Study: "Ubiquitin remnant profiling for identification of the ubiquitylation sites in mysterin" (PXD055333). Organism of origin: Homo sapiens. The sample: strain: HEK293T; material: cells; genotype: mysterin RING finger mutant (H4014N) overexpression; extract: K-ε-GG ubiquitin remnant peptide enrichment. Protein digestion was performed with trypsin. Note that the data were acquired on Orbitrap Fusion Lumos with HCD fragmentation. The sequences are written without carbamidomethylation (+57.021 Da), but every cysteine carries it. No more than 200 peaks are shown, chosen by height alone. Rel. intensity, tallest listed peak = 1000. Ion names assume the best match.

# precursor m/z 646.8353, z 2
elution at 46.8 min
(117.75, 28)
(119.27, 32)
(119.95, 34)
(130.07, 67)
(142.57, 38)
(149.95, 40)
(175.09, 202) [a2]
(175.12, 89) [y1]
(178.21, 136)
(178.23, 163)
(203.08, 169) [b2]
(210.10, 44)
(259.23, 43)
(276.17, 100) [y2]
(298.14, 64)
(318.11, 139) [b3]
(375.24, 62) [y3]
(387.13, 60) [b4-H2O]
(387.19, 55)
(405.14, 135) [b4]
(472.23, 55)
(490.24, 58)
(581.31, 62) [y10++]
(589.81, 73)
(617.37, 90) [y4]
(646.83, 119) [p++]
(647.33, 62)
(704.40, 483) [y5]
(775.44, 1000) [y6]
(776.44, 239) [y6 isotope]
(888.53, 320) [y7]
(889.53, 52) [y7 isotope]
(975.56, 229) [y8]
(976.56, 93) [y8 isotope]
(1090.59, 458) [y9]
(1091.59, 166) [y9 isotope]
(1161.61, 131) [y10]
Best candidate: MADSLASK[GG]VTR (0.99)
PTMs: a diglycine remnant of ubiquitin on K8
Calculated mass: 1291.6554 Da
Mass error: +0.5 ppm
Bonds covered: 10 of 10
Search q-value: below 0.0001
Protein: BET1-like protein (BET1L, Q9NYM9)
Species: Homo sapiens
Neutral mass: 1291.656 Da